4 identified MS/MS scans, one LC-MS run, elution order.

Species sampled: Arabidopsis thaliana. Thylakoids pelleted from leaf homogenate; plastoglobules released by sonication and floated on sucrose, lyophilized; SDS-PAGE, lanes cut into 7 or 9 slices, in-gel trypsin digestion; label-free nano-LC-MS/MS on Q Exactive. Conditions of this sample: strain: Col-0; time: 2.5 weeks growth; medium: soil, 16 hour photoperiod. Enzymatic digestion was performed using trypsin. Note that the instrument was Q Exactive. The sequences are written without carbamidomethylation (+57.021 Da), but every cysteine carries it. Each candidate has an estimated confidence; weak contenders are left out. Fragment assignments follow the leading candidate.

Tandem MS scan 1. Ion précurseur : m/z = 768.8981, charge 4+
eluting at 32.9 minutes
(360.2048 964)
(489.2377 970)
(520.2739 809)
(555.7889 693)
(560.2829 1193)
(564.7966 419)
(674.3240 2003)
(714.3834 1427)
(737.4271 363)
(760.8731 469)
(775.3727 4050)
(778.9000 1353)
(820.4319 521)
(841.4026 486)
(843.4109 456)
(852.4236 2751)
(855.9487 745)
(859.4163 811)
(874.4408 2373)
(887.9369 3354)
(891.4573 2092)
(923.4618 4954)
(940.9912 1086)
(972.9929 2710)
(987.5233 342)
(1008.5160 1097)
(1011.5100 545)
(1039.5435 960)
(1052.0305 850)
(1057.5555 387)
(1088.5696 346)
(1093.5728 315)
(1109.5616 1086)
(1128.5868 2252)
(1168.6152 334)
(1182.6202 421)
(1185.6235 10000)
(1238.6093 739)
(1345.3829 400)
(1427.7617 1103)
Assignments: y3 +GQR at 360.2048; y4 +E at 489.2377; y5 +A at 560.2829; y6 +N at 674.3240; y7 +T at 775.3727; y8 +V at 874.4408; y9 +I at 987.5233; y10 +T at 1088.5696; y11 +P at 1185.6235; y14 +GGK at 1427.7617; y14²⁺ at 714.3834; y15²⁺ +E at 778.9000; y16²⁺ +M[Oxidation] at 852.4236; y17²⁺ +A at 887.9369; y18²⁺ +A at 923.4618; y19²⁺ +V at 972.9929; y20²⁺ +A at 1008.5160; y21²⁺ +S at 1052.0305; y25²⁺ at 1238.6093; b11 at 1057.5555; b12 +A at 1128.5868; y16-H2O²⁺ at 843.4109; y17-CH4SO²⁺ at 855.9487; y18-CH4SO²⁺ at 891.4573; y19-CH4SO²⁺ at 940.9912; b8-H2O at 737.4271; b11-H2O at 1039.5435
Best match: VVGIDLGTTNSAVAAM[Oxidation]EGGKPTIVTNAEGQR (secure)

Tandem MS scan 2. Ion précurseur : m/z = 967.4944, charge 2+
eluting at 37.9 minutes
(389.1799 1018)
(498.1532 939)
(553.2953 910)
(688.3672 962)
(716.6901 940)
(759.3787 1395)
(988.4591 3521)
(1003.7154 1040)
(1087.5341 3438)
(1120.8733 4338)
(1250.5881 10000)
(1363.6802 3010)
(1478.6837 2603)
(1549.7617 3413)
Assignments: y7 at 759.3787; y9 +ND at 988.4591; y10 +V at 1087.5341; y11 +Y at 1250.5881; y12 +L at 1363.6802; y13 +D at 1478.6837; y14 +A at 1549.7617; b6-H2O at 553.2953
Best match: LASLADLYVNDAFGTAHR (probable)

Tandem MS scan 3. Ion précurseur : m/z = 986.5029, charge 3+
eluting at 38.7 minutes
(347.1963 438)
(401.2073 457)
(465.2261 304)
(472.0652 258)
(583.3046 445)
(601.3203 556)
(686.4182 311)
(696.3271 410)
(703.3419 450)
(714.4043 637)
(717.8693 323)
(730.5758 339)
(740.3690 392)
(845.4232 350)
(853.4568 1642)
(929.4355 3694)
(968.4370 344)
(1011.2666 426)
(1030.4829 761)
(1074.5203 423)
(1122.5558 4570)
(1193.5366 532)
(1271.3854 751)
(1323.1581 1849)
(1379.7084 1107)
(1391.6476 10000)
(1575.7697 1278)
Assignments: y7 at 703.3419; y9 +PE at 929.4355; y9²⁺ at 465.2261; y10 +T at 1030.4829; y11 +Y at 1193.5366; y13 +PT at 1391.6476; y13²⁺ at 696.3271; y15 +AL at 1575.7697; y21²⁺ at 1122.5558; b6 at 601.3203; b7 +L at 714.4043; b6-H2O at 583.3046; internal-ITGE at 401.2073
Best match: SIITGELPAGWEKALPTYTPESPGDATR (probable)

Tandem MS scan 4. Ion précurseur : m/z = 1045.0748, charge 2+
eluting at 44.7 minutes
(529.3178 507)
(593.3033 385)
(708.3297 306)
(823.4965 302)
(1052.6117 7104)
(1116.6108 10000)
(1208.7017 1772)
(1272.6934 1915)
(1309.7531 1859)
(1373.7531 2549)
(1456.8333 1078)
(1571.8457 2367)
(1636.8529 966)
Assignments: y5 at 593.3033; y6 +D at 708.3297; y10 at 1116.6108; y12 +GV at 1272.6934; y13 +T at 1373.7531; y10-CH4SO at 1052.6117; y12-CH4SO at 1208.7017; y15-CH4SO at 1571.8457
Best match: VILQDFTGVPVLVDLASM[Oxidation]R (probable)